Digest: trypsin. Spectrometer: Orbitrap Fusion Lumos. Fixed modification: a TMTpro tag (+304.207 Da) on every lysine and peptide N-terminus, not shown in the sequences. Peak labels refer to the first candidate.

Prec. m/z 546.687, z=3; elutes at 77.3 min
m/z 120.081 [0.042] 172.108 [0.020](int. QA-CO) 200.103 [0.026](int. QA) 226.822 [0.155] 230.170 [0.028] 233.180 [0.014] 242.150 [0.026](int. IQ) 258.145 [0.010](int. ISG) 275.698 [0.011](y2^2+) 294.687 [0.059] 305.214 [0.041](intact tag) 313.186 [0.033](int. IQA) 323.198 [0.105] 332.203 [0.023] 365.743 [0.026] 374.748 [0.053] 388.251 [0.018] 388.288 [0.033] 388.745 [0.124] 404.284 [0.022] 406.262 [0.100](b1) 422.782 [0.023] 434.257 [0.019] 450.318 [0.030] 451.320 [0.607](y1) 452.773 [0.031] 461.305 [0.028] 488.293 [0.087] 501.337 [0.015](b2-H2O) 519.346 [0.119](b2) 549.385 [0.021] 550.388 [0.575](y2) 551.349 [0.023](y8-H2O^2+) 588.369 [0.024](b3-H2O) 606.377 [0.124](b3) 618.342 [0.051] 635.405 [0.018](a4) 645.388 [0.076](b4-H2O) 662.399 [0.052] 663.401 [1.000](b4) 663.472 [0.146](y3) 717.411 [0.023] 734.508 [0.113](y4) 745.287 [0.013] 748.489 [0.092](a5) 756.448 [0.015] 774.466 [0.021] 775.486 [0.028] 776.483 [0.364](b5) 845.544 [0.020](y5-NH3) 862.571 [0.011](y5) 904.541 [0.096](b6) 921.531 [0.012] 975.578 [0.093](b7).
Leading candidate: TISGIQALVK
Estimated confidence: 99%
Could also be: nothing close
Modified residues: only the fixed ones
Molecular formula: C62[13C]14H134N14[15N]4O20
Calculated monoisotopic mass: 1637.0373 Da
Bonds covered: 9 of 9
Precursor neutral mass: 1637.039 Da
Order taken from the database: none